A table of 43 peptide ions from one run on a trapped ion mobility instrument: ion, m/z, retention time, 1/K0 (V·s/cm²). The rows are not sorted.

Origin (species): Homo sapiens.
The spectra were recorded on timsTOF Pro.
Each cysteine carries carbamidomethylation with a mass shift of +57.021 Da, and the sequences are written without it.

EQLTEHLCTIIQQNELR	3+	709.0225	66.6	0.897
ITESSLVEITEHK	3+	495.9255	47.4	0.807
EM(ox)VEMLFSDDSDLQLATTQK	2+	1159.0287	80.3	1.281
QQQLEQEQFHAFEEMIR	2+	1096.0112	70.3	1.230
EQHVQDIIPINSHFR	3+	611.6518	51.5	0.901
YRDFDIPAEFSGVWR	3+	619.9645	78.9	0.857
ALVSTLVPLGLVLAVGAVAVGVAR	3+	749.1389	114.7	1.085
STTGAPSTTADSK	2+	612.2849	13.0	0.910
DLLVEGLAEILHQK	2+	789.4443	95.6	1.121
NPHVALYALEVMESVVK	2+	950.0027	94.6	1.190
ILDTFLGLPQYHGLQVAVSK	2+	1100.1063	84.0	1.301
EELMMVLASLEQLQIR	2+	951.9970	107.3	1.155
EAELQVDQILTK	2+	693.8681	61.7	1.001
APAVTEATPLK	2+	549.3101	47.6	0.890
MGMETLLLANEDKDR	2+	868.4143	59.2	1.179
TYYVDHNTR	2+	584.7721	14.2	0.907
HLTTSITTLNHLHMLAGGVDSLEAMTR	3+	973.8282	75.0	1.109
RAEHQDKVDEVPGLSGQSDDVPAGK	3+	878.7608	35.8	0.952
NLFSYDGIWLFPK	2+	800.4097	101.5	1.045
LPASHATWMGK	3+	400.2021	31.3	0.777
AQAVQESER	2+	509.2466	3.8	0.827
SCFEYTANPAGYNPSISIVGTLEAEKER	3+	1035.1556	78.2	1.134
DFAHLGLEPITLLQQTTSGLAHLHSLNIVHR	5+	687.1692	101.6	0.932
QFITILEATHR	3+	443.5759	56.2	0.783
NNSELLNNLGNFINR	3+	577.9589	78.2	0.831
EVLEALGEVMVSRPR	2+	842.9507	68.0	1.165
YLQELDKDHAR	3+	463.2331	23.4	0.789
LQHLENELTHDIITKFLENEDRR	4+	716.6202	74.7	0.934
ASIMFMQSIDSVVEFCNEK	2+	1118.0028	94.8	1.233
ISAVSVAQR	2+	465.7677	28.4	0.814
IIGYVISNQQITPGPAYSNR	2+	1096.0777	64.2	1.234
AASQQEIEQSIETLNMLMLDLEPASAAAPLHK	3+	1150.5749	108.2	1.117
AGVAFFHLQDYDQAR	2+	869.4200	62.5	1.127
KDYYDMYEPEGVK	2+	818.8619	45.3	1.089
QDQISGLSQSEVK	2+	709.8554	37.2	0.985
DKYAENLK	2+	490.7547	16.4	0.847
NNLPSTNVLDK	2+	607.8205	41.4	0.932
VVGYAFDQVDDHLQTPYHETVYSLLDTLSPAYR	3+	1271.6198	96.3	1.194
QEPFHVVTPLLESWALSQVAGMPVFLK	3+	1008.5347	108.5	1.091
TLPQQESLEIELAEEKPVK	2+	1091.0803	60.2	1.312
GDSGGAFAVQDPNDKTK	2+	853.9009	28.9	1.167
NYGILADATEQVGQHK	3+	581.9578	50.2	0.890
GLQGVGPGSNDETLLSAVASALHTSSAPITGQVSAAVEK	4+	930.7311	100.8	1.072